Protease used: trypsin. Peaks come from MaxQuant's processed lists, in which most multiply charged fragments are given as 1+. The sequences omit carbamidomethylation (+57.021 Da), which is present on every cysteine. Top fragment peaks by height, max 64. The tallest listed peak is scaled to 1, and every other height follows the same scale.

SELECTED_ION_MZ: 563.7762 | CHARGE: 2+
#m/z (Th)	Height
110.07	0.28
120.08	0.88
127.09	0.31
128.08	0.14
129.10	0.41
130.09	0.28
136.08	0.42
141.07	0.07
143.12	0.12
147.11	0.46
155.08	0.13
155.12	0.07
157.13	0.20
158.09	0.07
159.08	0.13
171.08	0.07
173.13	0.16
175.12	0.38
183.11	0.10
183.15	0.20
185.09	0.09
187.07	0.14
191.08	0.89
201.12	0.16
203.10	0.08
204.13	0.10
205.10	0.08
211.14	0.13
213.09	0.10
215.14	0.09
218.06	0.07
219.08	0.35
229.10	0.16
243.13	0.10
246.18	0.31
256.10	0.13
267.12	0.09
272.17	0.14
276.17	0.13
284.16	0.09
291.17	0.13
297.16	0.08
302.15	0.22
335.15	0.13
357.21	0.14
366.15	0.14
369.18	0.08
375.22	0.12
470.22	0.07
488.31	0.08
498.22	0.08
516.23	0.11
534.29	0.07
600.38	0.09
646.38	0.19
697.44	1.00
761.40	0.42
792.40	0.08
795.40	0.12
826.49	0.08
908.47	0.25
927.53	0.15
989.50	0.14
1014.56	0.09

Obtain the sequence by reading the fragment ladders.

The precursor, m/z 563.7762 with charge state 2+, has neutral mass 1125.538 Da.

Here is the y series, read from the C-terminus and starting from water plus a proton (19.018):
y1 147.11: +128.09 = K
y2 246.18: +99.07 = V
y3 375.22: +129.04 = E
y4 488.31: +113.09 = L/I
y6 646.38: +158.07 = perhaps A + S, or G + T (order unknown)
y7 761.40: +115.02 = a mass that would fit D
y8 908.47: +147.07 = F
Remainder from the last y ion to MH+: 218.08 = perhaps A + M(+15.99), or M + S (order unknown)

b series, N-terminal end first, starting from the mass of a proton (1.007):
b2 219.08: +218.07 = perhaps A + M(+15.99), or M + S (order unknown)
b3 366.15: +147.07 = F

From these steps alone: {218.07}F{115.02}{158.07}LEVK. L stands for leucine or isoleucine, which have the same mass.

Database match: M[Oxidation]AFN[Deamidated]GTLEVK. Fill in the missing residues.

Gap 218.07 -> M[Oxidation]A (218.073)
Gap 115.02 -> N[Deamidated] (115.027)
Gap 158.07 -> GT (158.069)
Total: 1125.538 Da calculated, 1125.538 Da from the precursor.

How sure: 99%
Explained peaks: 120.08 is Imm-F, 129.10 is y1-H2O, 130.09 is y1-NH3, 147.11 is y1, 155.08 is b2-CH4SO, 191.08 is a2, 219.08 is b2, 246.18 is y2, 302.15 is b3-CH4SO, 357.21 is y3-H2O, 366.15 is b3, 375.22 is y3, 488.31 is y4, 646.38 is y6, 761.40 is y7, 908.47 is y8